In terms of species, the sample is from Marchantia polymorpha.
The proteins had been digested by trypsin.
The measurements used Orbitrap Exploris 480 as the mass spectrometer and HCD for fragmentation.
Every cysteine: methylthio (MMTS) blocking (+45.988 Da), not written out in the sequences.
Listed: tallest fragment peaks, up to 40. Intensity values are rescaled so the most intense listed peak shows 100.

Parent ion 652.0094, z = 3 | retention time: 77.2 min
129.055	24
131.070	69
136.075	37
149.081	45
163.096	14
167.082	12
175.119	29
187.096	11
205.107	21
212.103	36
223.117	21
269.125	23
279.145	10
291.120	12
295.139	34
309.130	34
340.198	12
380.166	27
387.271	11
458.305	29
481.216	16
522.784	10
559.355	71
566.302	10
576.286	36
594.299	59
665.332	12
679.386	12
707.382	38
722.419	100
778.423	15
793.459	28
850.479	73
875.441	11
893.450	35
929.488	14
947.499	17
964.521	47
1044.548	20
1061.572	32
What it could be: {"GNHATLIADPNGAYTALVR": 0.99}
Chemical formula: C85H136N26O27
Theoretical neutral mass: 1953.0068 Da
Precursor mass error: -0.2 ppm
Share of listed intensity explained: 74%
Bond coverage: 15 of 18
Stretches of unproven order: G1-H3, L17-V18
Matched peaks:
129.055	24 (?)
131.070	69 (?)
136.075	37 (immonium Y)
149.081	45 (?)
163.096	14 (?)
167.082	12 (?)
175.119	29 (y1)
187.096	11 (?)
205.107	21 (?)
212.103	36 (internal PN)
223.117	21 (?)
269.125	23 (internal PNG)
279.145	10 (?)
291.120	12 (b3-18)
295.139	34 (?)
309.130	34 (b3)
340.198	12 (?)
380.166	27 (b4)
387.271	11 (y3)
458.305	29 (y4)
481.216	16 (b5)
522.784	10 (?)
559.355	71 (y5)
566.302	10 (a6)
576.286	36 (b6-18)
594.299	59 (b6)
665.332	12 (?)
679.386	12 (a7)
707.382	38 (b7)
722.419	100 (y6)
778.423	15 (b8)
793.459	28 (y7)
850.479	73 (y8)
875.441	11 (b9-18)
893.450	35 (b9)
929.488	14 (?)
947.499	17 (y9-17)
964.521	47 (y9)
1044.548	20 (y10-17)
1061.572	32 (y10)